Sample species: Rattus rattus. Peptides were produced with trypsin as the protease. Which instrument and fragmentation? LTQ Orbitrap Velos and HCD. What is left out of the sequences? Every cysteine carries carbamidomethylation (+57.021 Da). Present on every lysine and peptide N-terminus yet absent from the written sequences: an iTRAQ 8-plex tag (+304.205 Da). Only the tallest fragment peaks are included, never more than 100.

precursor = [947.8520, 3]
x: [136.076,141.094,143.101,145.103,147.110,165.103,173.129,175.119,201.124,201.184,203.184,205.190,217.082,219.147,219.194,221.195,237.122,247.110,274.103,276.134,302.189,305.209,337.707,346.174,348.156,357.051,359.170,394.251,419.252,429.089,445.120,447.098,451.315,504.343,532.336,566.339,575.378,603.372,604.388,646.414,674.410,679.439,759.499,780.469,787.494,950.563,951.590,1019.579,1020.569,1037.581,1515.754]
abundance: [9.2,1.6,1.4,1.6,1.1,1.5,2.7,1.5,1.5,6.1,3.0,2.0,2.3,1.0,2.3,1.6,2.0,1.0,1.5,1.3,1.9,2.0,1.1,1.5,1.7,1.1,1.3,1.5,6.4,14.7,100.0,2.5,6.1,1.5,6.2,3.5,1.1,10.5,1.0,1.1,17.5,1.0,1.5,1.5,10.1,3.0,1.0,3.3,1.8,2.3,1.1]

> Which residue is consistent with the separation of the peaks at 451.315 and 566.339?
The peaks are 115.024 apart, matching aspartate (D) with residue mass 115.027.

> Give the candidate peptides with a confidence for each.
NLAALYSIGDTYTVFQTLDK - high, 99%

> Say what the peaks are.
136.08 Y immonium, 274.10 internal GDT, 305.21 cleaved tag, 419.25 b1, 451.32 y1, 504.34 a2, 532.34 b2, 566.34 y2, 575.38 a3, 603.37 b3, 646.41 a4, 674.41 b4, 759.50 a5, 780.47 y4, 787.49 b5, 950.56 b6, 1019.58 b7-H2O, 1020.57 b7-NH3, 1037.58 b7

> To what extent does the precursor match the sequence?
The m/z should be 947.8547 in theory, so the error is -2.8 ppm.

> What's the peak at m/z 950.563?
The peak at m/z 950.563 is assigned to b6, which represents the first 6 residues (NLAALY), charge 1+.

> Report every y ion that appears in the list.
y1, y2 and y4.

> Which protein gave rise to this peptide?
HEAT repeat containing 5B (Heatr5b, A0ABK0LGW6, Rattus norvegicus), residues 83 to 102; number of other genes with the same peptide: 1.